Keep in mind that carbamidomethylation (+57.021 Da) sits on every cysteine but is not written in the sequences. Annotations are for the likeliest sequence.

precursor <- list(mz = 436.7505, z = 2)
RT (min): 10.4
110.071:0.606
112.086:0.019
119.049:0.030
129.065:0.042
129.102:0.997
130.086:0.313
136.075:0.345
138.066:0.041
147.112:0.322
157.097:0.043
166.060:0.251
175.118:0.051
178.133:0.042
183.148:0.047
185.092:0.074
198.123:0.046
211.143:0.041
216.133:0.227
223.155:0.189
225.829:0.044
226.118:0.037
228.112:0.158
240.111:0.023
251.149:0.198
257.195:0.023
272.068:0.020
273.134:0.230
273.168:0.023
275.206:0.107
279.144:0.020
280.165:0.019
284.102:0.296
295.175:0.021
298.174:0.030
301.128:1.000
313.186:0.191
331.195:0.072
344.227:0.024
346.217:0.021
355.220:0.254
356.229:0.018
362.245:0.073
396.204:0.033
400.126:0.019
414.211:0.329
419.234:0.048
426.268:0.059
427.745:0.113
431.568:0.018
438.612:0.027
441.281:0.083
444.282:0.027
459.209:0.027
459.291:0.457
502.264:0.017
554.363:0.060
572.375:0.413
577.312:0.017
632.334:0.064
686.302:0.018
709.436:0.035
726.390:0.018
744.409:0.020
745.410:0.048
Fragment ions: 301.128 [b(2)], 129.102 [y(1)-H2O], 110.071 [imm H], 459.291 [y(4)], 572.375 [y(5)], 136.075 [imm Y], 414.211 [b(3)], 147.112 [y(1)], 130.086 [y(1)-NH3], 355.220 [y(6)(2+)], 273.134 [a(2)], 216.133 [internal SK], 251.149 [internal HL], 313.186 [internal PSK], 223.155 [internal HL-CO], 427.745 [precursor-H2O(2+)], 275.206 [y(2)], 441.281 [y(4)-H2O], 185.092 [internal PS], 554.363 [y(5)-H2O], 426.268 [internal LPSK], 183.148 [internal LP-CO], 198.123 [internal SK-H2O], 157.097 [internal PS-CO], 211.143 [internal LP], 709.436 [y(6)], 396.204 [b(3)-H2O], 298.174 [internal LPS], 344.227 [y(3)-H2O], 257.195 [y(2)-H2O], 346.217 [y(6)-H2O(2+)], 295.175 [internal PSK-H2O], 280.165 [internal LPS-H2O], 726.390 [b(6)]
Match: YHLPSKK
Probability correct: 0.99
Mods: none
Theoretical neutral mass: 871.4916 Da
Mass error: -5.9 ppm
Backbone bonds with an ion: 5 of 6
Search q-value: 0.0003
Protein match: Protein polybromo-1 (PBRM1, Q86U86)
Position in protein: 409-415
Measured neutral mass: 871.486 Da
Peptide ends: one end was not made by the enzyme
Order not fixed by the main ion series: P4-S5

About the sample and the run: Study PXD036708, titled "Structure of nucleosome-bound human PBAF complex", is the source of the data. The sample comes from Homo sapiens. The sample: strain: Expi293F; material: purified recombinant PBAF complex bound to acetylated nucleosome; treatment: DSS cross-linking with ADP-BeF3. Digestion protease: trypsin. MS/MS on Q Exactive, fragmentation by HCD.